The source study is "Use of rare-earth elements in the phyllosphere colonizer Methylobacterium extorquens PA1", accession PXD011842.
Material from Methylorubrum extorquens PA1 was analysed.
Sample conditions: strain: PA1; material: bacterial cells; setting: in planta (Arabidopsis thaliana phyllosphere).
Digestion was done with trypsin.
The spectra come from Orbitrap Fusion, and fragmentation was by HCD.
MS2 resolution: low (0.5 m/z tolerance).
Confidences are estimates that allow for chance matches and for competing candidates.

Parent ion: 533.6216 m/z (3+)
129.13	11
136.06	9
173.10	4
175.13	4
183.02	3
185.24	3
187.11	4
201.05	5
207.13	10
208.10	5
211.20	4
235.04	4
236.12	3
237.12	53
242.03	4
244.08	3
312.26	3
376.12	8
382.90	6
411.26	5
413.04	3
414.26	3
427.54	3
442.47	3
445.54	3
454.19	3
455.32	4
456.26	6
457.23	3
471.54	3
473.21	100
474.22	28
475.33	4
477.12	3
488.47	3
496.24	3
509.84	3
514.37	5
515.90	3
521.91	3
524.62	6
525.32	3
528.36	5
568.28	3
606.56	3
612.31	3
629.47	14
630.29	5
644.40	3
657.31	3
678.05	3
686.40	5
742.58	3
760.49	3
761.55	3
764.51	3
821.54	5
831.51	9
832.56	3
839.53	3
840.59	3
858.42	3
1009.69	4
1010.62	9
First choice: EVDKLQSGLGVPGGSR [very likely, 90%]
Formula: C67H115N21O24
Theoretical neutral mass: 1597.8424 Da
Precursor error: +0.4 ppm
Backbone bonds with an ion: 5 of 15
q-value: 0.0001
Precursor neutral mass: 1597.843 Da
Peak identities:
175.13  y1
201.05  a2
237.12  y5^2 or b4^2
244.08  y2-H2O
376.12  y4
454.19  b4-H2O
473.21  y5
474.22  y5 M+1
514.37  b10^2
568.28  b5-NH3
629.47  y7
630.29  y7 M+1
1010.62  b10-NH3